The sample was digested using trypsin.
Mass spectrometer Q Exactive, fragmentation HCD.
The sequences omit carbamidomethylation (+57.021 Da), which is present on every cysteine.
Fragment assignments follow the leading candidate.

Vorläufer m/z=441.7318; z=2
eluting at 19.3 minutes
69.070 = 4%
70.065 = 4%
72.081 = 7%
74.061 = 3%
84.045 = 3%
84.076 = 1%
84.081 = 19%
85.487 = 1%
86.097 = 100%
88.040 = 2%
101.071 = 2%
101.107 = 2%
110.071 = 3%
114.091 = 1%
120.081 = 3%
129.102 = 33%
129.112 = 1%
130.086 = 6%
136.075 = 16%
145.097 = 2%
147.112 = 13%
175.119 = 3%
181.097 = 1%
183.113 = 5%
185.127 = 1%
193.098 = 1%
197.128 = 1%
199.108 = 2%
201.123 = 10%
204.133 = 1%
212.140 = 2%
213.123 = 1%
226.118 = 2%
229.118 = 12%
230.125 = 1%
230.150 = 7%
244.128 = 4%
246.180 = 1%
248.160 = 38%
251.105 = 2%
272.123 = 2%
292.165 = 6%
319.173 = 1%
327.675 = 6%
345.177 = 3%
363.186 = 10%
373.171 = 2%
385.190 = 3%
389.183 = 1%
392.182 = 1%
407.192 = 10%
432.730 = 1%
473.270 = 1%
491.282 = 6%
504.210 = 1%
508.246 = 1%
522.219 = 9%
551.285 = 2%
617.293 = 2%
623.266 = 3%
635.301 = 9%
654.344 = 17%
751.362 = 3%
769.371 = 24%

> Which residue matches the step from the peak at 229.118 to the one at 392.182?
The gap amounts to 163.064; the matching residue is tyrosine (Y) at residue mass 163.063.

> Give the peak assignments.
{"147.11": "y1", "248.16": "y2", "363.19": "y3", "491.28": "y4", "654.34": "y5", "327.68": "y5²⁺", "769.37": "y6", "385.19": "y6²⁺", "229.12": "b2", "392.18": "b3", "635.30": "b5", "129.10": "y1-H2O", "130.09": "y1-NH3", "230.15": "y2-H2O", "345.18": "y3-H2O", "473.27": "y4-H2O", "751.36": "y6-H2O", "617.29": "b5-H2O", "201.12": "a2", "432.73": "precursor-H2O²⁺", "244.13": "internal KD", "292.17": "internal YK", "407.19": "internal DYK", "522.22": "internal DYKD", "74.06": "Imm-T", "84.08": "Imm-K-NH3", "86.10": "Imm-L/I", "88.04": "Imm-D", "101.11": "Imm-K", "136.08": "Imm-Y"}

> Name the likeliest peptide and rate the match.
1. IDYKDTK	0.99

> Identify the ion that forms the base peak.
Peak m/z 86.097 -> Imm-L/I: the immonium ion of leucine or isoleucine.

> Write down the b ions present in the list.
b2, b3 and b5.